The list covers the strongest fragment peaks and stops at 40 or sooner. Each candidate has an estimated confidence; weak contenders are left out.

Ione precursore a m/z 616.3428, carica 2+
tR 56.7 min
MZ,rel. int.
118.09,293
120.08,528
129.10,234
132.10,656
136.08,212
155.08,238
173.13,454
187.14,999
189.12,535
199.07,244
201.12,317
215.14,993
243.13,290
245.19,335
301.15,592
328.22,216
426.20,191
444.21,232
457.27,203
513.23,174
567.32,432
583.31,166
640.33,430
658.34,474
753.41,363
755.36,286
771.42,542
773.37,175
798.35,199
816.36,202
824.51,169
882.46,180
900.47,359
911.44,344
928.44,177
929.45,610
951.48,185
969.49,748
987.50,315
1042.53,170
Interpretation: TLLEGSGLESII - high, 99%
PTMs: none
Elemental formula: C54H94N12O20
Explained intensity: 56%
Bond coverage: 8 of 11
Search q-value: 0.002
Observed mass: 1230.671 Da
Residues whose order the peaks leave open: T1-L2, G5-G7
Fragment annotation:
| m/z | ion |
|---|---|
| 187.14 | a2 |
| 215.14 | b2 |
| 969.49 | b10-H2O |
| 132.10 | y1 |
| 771.42 | b8 |
| 658.34 | b7 |
| 173.13 | internal-SI-CO |
| 640.33 | b7-H2O |
| 753.41 | b8-H2O |
| 900.47 | b9 |
| 245.19 | y2 |
| 201.12 | internal-SI |
| 987.50 | b10 |
| 243.13 | internal-LE |
| 328.22 | b3 |
| 457.27 | b4 |
| 882.46 | b9-H2O |
| 583.31 | b6-H2O |

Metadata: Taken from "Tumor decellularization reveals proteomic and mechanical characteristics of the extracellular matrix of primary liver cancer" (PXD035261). The biological material was derived from Homo sapiens. Digested with trypsin. Precursors were fragmented using HCD; instrument: Orbitrap Fusion Lumos.